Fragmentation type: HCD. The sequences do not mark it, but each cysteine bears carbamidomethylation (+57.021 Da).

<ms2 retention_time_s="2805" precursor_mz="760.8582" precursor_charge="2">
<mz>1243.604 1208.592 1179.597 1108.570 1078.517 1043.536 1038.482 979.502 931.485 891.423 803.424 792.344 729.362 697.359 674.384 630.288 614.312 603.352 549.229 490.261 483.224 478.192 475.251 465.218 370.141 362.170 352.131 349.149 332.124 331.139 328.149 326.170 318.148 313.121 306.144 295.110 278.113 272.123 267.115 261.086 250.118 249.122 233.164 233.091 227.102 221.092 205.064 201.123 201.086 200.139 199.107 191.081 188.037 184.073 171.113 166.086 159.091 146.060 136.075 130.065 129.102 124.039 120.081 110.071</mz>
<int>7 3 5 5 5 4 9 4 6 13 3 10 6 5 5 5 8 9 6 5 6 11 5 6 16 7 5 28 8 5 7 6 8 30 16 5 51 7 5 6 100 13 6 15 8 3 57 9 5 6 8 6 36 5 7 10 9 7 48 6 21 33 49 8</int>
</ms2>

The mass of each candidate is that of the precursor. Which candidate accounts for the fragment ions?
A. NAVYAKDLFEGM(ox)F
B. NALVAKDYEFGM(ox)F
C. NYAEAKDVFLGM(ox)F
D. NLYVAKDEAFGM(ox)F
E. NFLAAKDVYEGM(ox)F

Best fit: C

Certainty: high
Matched peaks:
166.09: y1 +F
313.12: y2 +M(ox)
370.14: y3 +G
483.22: y4 +L
630.29: y5 +F
729.36: y6 +V
1243.60: y11
278.11: b2 +NY
349.15: b3 +A
478.19: b4 +E
549.23: b5 +A
792.34: b7 +KD
891.42: b8 +V
1038.48: b9 +F
1208.59: b11 +LG
249.12: y2-64
295.11: y2-18
306.14: y3-64
352.13: y3-18
465.22: y4-18
1108.57: y10-64
1179.60: y11-64
261.09: b2-17
331.14: b3-18
332.12: b3-17
250.12: a2
171.11: int. LG
200.14: int. AK
201.09: int. AE
205.06: int. GM(ox)
272.12: int. AEA
318.15: int. LGM(ox)
362.17: int. DVF
475.25: int. DVFL
490.26: int. KDVF
120.08: imm(F)
136.08: imm(Y)